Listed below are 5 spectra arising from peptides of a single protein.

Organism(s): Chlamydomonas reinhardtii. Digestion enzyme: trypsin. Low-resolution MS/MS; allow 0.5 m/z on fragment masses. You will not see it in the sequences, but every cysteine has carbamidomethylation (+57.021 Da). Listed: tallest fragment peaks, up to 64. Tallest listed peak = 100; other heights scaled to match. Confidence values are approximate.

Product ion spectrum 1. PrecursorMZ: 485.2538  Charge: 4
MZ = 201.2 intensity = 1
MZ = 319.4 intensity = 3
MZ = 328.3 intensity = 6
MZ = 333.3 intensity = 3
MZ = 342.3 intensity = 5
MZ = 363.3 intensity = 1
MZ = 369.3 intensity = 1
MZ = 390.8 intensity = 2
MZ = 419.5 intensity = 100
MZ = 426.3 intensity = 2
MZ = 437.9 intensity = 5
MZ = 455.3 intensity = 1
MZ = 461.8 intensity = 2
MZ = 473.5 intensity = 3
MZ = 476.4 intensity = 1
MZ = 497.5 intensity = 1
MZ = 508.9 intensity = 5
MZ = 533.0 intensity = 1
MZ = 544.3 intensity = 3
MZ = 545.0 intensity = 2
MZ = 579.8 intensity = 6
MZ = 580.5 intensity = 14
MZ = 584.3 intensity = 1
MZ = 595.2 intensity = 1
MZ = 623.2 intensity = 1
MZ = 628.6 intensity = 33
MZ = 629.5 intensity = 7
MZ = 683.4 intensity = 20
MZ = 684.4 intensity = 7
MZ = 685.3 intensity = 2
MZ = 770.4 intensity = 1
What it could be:
1) AEAKPSVPAAAAGGADSDKPK [secure, 99%]
Assignments:
m/z 419.5: y14 3+
m/z 628.6: y14 2+
m/z 683.4: b7
m/z 684.4: b7 M+1
m/z 579.8: y13 2+
m/z 342.3: b7 2+
m/z 437.9: y9 2+
m/z 508.9: y11 2+
m/z 473.5: y10 2+
m/z 544.3: y12 2+
m/z 390.8: b8 2+
m/z 426.3: b9 2+
m/z 461.8: b10 2+

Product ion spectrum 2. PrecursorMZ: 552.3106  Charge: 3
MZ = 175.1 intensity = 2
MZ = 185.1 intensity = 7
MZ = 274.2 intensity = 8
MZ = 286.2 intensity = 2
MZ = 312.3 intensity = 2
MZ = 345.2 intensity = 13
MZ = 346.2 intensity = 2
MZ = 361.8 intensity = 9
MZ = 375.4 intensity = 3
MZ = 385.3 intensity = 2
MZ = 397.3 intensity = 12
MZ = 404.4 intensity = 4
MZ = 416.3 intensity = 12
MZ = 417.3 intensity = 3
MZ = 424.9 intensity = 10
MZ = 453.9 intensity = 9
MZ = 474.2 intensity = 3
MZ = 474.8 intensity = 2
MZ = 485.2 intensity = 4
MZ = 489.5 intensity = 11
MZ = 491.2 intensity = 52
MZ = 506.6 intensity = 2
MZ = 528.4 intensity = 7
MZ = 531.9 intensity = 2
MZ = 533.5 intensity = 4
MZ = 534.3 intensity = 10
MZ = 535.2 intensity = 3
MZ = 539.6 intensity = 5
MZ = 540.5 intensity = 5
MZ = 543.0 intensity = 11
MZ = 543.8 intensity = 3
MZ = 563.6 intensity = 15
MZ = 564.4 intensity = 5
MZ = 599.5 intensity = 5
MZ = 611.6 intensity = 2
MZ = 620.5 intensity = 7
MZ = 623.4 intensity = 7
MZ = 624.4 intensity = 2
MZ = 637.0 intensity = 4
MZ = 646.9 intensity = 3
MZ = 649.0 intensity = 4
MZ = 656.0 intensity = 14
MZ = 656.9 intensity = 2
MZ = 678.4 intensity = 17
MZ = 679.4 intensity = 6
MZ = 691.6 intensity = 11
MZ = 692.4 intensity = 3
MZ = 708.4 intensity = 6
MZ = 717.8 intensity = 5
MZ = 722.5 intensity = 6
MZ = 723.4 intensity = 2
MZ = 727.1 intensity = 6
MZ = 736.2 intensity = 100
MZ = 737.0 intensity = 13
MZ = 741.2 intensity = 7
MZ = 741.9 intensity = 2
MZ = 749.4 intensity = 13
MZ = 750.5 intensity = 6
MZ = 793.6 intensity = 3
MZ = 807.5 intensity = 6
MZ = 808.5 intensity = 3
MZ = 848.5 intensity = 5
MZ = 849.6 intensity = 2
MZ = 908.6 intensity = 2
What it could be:
1) ALPTPEVVVADFAAVR [secure, 99%]
Assignments:
m/z 736.2: y14 2+
m/z 678.4: y6
m/z 656.0: b13 2+
m/z 749.4: y7
m/z 345.2: y3
m/z 416.3: y4
m/z 691.6: b14 2+
m/z 489.5: b10 2+
m/z 424.9: y8 2+
m/z 453.9: b9 2+
m/z 274.2: y2
m/z 185.1: b2
m/z 708.4: b7
m/z 807.5: b8
m/z 679.4: y6 M+1
m/z 750.5: y7 M+1
m/z 848.5: y8
m/z 637.0: y12 2+
m/z 404.4: b8 2+
m/z 474.2: y9 2+
m/z 417.3: y4 M+1
m/z 808.5: b8 M+1
m/z 175.1: y1
m/z 849.6: y8 M+1

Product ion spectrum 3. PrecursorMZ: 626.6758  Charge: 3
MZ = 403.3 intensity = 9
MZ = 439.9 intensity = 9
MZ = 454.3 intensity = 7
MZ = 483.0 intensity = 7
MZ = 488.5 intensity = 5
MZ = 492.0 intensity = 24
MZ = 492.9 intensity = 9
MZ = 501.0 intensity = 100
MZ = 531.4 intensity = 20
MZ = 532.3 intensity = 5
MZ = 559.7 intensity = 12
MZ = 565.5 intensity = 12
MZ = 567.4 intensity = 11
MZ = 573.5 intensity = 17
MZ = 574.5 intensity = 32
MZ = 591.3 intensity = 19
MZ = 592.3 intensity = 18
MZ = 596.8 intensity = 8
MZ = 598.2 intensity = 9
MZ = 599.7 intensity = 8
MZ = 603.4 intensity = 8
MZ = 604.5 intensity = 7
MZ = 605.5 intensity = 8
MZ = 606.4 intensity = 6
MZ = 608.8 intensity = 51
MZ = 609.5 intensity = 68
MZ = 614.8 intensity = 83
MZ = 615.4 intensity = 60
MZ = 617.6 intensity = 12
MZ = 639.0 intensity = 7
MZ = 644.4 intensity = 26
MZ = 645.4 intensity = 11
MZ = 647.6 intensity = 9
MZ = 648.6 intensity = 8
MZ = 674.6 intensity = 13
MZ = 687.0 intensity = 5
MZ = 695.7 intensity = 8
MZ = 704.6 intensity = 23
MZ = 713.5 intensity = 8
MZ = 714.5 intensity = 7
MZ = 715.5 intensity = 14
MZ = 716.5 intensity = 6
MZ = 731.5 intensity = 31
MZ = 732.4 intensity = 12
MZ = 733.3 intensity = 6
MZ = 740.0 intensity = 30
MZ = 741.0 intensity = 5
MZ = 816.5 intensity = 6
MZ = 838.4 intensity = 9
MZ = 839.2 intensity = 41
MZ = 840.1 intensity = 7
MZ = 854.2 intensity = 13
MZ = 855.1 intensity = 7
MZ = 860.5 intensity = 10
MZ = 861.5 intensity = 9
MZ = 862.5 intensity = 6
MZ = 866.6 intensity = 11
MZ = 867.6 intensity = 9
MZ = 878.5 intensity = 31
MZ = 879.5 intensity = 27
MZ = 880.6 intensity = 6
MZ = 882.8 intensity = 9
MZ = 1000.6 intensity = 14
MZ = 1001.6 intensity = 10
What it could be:
1) QQTLLFFPSTALQQQK [secure, 99%]
Assignments:
m/z 501.0: y9 2+
m/z 608.8: b11-H2O 2+
m/z 574.5: y10 2+
m/z 878.5: b7
m/z 731.5: b6
m/z 644.4: y5
m/z 704.6: y12 2+
m/z 531.4: y4
m/z 573.5: b10-H2O 2+
m/z 1000.6: y9
m/z 715.5: y6
m/z 674.6: b12 2+
m/z 732.4: b6 M+1
m/z 645.4: y5 M+1
m/z 567.4: b5-NH3
m/z 866.6: b15 2+ or y15-H2O 2+
m/z 1001.6: y9 M+1
m/z 860.5: b7-H2O
m/z 403.3: y3
m/z 713.5: b6-H2O
m/z 454.3: b4-NH3
m/z 639.0: y11-H2O 2+
m/z 816.5: y7
m/z 716.5: y6 M+1
m/z 488.5: b8 2+
m/z 532.3: y4 M+1

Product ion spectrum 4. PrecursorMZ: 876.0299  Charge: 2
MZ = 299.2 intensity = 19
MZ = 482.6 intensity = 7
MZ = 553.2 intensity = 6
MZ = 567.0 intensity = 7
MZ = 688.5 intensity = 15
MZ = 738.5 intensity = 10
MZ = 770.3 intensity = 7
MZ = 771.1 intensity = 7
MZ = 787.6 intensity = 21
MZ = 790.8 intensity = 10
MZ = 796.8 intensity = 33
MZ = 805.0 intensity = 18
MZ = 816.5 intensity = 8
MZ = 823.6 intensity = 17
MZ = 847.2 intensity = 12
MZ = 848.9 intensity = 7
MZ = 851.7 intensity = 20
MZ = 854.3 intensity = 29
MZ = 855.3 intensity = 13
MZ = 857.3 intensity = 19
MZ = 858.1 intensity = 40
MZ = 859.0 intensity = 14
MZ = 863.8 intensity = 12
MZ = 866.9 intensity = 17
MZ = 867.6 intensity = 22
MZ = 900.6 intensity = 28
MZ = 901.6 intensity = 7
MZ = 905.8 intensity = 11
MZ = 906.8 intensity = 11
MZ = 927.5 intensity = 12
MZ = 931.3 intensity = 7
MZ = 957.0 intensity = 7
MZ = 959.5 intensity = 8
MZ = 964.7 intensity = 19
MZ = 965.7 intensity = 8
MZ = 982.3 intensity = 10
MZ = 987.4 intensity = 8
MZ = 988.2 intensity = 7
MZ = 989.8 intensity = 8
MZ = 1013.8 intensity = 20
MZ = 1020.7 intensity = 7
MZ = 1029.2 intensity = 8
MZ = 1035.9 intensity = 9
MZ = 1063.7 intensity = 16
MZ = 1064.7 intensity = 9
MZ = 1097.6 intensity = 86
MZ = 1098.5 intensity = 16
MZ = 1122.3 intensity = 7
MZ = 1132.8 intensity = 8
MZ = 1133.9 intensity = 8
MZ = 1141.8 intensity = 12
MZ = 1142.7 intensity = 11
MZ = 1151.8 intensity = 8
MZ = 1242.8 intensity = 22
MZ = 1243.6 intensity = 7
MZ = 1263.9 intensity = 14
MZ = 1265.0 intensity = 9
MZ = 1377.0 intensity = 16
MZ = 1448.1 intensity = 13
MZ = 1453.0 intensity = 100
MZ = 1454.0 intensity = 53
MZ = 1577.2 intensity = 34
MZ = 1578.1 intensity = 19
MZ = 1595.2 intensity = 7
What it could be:
1) AARPLTQLLVSLLAER [secure, 99%]
Assignments:
m/z 1453.0: y13
m/z 1454.0: y13 M+1
m/z 1577.2: b15
m/z 900.6: y8
m/z 1242.8: y11
m/z 787.6: y7
m/z 851.7: b8
m/z 1013.8: y9
m/z 964.7: b9
m/z 1578.1: b15 M+1
m/z 299.2: b3
m/z 805.0: y14 2+
m/z 823.6: a8
m/z 1377.0: b13
m/z 1063.7: b10
m/z 688.5: y6
m/z 1263.9: b12
m/z 1448.1: b14
m/z 1141.8: y10
m/z 738.5: b7
m/z 1265.0: b12 M+1
m/z 1064.7: b10 M+1
m/z 1132.8: b11-H2O
m/z 965.7: b9 M+1
m/z 901.6: y8 M+1
m/z 1243.6: y11 M+1

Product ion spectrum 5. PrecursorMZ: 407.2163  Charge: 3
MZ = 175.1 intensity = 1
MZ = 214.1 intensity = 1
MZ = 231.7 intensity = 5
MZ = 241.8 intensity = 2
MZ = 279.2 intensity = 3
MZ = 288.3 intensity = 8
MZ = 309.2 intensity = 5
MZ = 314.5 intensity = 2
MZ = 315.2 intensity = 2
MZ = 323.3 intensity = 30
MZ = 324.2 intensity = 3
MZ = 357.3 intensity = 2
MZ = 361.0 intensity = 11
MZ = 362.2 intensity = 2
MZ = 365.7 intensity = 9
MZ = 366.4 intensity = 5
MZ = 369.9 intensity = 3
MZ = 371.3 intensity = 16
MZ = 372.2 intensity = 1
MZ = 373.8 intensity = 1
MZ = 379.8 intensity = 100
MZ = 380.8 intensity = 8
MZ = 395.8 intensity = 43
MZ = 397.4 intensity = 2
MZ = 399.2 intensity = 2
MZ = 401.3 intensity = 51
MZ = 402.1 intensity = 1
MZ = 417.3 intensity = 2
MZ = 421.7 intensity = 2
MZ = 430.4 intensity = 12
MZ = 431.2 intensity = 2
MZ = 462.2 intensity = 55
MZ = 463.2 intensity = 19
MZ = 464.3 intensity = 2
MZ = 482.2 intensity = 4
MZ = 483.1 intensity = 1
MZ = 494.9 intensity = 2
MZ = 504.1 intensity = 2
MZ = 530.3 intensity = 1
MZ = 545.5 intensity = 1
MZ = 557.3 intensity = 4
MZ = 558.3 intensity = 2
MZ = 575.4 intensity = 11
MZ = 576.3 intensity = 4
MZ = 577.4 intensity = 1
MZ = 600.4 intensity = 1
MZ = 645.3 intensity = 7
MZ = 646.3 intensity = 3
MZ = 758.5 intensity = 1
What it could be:
1) GRPGNYLTWR [secure, 99%]
Assignments:
m/z 379.8: b7 2+
m/z 462.2: y3
m/z 401.3: precursor-H2O 3+
m/z 323.3: b6 2+
m/z 463.2: y3 M+1
m/z 430.4: b8 2+
m/z 575.4: y4
m/z 288.3: y4 2+
m/z 645.3: b6
m/z 231.7: y3 2+
m/z 557.3: y4-H2O
m/z 576.3: y4 M+1
m/z 482.2: b5
m/z 369.9: y5 2+
m/z 646.3: b6 M+1
m/z 241.8: b5 2+
m/z 483.1: b5 M+1

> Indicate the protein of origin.
Uncharacterized protein (CHLRE_17g712300v5, A0A2K3CPR2).

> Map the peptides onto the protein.
QQTLLFFPSTALQQQK (144-159), ALPTPEVVVADFAAVR (340-355), AARPLTQLLVSLLAER (356-371), AEAKPSVPAAAAGGADSDKPK (804-824), GRPGNYLTWR (905-914).

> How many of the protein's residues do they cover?
They cover 79 of 995 residues (8%).